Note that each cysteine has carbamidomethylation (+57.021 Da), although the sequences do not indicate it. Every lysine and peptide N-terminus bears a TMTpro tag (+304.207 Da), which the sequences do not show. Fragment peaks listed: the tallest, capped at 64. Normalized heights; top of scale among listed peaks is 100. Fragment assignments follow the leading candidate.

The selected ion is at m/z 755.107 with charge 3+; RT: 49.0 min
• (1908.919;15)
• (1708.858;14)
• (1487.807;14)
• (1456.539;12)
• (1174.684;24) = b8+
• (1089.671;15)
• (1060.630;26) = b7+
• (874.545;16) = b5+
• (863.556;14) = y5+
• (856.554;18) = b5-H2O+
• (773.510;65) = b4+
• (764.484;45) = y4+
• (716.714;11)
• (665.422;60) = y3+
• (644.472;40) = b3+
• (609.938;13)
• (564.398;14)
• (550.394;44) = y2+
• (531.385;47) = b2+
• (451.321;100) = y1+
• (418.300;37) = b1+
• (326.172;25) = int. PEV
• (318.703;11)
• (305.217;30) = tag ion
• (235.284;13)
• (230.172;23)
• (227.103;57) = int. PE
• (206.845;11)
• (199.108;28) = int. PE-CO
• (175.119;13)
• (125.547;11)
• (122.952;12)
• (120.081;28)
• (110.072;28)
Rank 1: LLLETADNPEVVDVK 99%
PTMs: only the fixed ones
Chemical formula: C89[13C]14H173N19[15N]4O32
Theoretical neutral mass: 2262.2968 Da
Matched intensity: 72%
Source protein: Serine/threonine-protein phosphatase 6 regulatory ankyrin repeat subunit B (Ankrd44, B2RXR6)
Protein positions: 652-666
Measured neutral mass: 2262.299 Da

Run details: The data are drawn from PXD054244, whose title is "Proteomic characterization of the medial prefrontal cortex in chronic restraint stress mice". The sample was sourced from Mus musculus. Conditions of this sample: material: medial prefrontal cortex. Digestion: trypsin. MS used: Orbitrap Fusion Lumos.